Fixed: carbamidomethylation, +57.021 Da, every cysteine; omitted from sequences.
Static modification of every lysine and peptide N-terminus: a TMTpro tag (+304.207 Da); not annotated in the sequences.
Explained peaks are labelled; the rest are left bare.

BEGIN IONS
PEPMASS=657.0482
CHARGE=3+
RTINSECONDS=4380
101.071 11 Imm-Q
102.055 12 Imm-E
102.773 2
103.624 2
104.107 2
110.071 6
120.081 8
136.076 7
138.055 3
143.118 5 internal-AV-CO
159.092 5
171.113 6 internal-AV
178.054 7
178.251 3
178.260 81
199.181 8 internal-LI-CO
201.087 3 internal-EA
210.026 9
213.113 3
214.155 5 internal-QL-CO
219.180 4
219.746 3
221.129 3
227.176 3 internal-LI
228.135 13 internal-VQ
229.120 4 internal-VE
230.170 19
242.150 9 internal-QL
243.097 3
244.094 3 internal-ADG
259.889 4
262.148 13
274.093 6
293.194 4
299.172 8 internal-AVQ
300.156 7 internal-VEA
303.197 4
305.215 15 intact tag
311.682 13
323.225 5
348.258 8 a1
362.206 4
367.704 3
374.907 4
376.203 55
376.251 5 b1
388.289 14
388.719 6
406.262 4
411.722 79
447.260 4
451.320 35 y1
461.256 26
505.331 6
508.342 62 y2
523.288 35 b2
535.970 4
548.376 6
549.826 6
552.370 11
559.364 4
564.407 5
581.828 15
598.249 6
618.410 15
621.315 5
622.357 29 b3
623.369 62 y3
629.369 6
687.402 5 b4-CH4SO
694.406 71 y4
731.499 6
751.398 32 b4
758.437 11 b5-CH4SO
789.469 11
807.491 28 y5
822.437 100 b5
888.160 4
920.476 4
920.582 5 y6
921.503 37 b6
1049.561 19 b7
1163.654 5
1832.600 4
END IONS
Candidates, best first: {"AM[Oxidation]VEAVQLIADGK": "very high"}
Formula: C74[13C]14H151N17[15N]4O26S
Theoretical neutral mass: 1968.1211 Da
Cleavages seen: 12 of 12
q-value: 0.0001
Protein match: Mitochondrial 10-formyltetrahydrofolate dehydrogenase (Aldh1l2, Q8K009)
Location: 197-209
Taxon: Mus musculus
Order not shown by the fragments: none

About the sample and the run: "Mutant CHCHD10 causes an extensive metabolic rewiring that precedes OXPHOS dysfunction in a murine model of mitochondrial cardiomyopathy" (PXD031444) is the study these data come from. Organism of origin: Mus musculus. Experimental condition: material: heart. Enzyme: trypsin. Setup: Orbitrap Fusion Lumos, HCD.